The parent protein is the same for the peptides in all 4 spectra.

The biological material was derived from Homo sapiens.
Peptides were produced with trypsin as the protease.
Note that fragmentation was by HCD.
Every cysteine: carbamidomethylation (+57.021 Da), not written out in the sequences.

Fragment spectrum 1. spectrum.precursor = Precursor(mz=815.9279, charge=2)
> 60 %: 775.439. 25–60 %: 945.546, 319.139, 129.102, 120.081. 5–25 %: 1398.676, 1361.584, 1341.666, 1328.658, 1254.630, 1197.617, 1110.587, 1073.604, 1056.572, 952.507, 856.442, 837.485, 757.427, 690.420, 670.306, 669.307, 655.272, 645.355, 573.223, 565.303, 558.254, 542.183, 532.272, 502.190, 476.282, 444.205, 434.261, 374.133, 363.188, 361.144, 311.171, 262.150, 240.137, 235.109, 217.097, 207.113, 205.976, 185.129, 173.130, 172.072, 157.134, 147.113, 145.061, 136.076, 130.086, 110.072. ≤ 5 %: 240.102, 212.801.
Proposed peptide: LASGDNQGIPIMSSIK, 99%
Peak annotations: y7+ (775.439), y9+ (945.546), y1-H2O+ (129.102), y4+ (434.261), y1+ (147.113), b2+ (185.129), a2+ (157.134), y5+ (565.303), y1-NH3+ (130.086), b6+ (558.254), y10+ (1073.604), y10-NH3+ (1056.572), y7-H2O+ (757.427), b4-H2O+ (311.171), int. SGDN (374.133), b5+ (444.205)

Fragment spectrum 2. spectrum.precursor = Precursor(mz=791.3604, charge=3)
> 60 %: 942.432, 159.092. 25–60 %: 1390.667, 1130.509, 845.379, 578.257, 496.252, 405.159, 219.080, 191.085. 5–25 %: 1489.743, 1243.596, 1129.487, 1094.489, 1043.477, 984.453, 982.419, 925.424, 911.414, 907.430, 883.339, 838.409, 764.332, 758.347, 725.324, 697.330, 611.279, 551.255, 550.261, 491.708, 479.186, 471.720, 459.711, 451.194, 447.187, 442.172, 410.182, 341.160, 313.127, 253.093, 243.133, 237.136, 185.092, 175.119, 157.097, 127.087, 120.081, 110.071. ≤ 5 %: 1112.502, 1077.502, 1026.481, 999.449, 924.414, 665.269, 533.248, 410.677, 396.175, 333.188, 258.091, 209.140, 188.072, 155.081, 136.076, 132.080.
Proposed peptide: M[+15.9949]AWPEDHVFISTPSFN[+0.9840]YTGR, 99%
Peak annotations: y8+ (942.432), W immonium (159.092), y10+ (1130.509), a2+ (191.085), b3+ (405.159), y12+ (1390.667), y4+ (496.252), b2+ (219.080), y7+ (845.379), int. PEDHV (578.257), int. PEDHVF (725.324), int. PEDH (479.186), b3-CH4SO+ (341.160), y11+ (1243.596), F immonium (120.081), y6+ (758.347), H immonium (110.071), y5+ (611.279), y8++ (471.720), y9+ (1043.477), b9+ (1129.487), b7++ (442.172), y1+ (175.119), b8+ (982.419), b8++ (491.708), y13+ (1489.743), b7+ (883.339), int. PS (185.092), y17++ (984.453), int. DH (253.093), int. PS-CO (157.097), int. PSFN[+0.9840] (447.187), int. HV (237.136), y10-H2O+ (1112.502), y3+ (333.188), y8-H2O+ (924.414), int. HV-CO (209.140), Y immonium (136.076), y18++ (1077.502), b2-CH4SO+ (155.081)

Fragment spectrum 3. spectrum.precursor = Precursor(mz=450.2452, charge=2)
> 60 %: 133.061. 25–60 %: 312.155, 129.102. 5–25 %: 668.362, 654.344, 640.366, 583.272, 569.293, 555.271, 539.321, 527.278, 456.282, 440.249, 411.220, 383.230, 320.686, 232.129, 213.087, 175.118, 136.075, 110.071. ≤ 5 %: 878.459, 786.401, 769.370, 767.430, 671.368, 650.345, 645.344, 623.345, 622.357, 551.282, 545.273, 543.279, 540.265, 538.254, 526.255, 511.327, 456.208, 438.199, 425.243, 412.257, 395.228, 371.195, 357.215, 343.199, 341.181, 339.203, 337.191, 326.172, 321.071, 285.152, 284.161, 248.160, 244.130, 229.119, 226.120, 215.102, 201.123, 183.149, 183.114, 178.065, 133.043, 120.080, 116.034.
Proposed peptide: LDKPDVVN, 99%
Peak annotations: y1+ (133.061), int. PDV (312.155), b6+ (668.362), int. PD (213.087), int. KPDV (440.249), b5+ (569.293), y2+ (232.129), a6+ (640.366), y6-NH3+ (654.344), y2-NH3+ (215.102), y6+ (671.368), b6-H2O+ (650.345), y7+ (786.401), a2+ (201.123), b2+ (229.119), y1-NH3+ (116.034), int. DK (244.130), b7+ (767.430), b3+ (357.215), y5+ (543.279), y5-NH3+ (526.255), b3-H2O+ (339.203), int. DKPD (456.208), b6-NH3++ (326.172), b5-H2O+ (551.282), b5++ (285.152), y7-NH3+ (769.370), int. DKP (341.181)

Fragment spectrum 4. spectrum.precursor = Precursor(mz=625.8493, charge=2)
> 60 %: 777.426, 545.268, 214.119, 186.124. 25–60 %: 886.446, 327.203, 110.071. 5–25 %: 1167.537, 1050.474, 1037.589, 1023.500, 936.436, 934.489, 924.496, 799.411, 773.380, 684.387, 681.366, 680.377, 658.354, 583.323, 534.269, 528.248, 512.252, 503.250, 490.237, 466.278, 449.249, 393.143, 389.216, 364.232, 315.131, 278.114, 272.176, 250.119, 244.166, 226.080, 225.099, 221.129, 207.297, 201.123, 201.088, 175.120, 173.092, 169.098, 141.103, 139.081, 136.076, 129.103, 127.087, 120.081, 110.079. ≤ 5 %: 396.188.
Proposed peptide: NVLFPPHTTPK, 99%
Peak annotations: a2+ (186.124), y7+ (777.426), b2+ (214.119), H immonium (110.071), b3+ (327.203), y8+ (924.496), y6+ (680.377), F immonium (120.081), y1-H2O+ (129.103), int. PPHTT (534.269), y9+ (1037.589), y7++ (389.216), y2+ (244.166), y5+ (583.323)

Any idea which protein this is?
Phosphatidylcholine-sterol acyltransferase (LCAT, P04180).

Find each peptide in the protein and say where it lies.
NVLFPPHTTPK (29-39), LDKPDVVN (64-71), LASGDNQGIPIMSSIK (247-262), MAWPEDHVFISTPSFNYTGR (281-300).

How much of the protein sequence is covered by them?
55/440 residues (12%).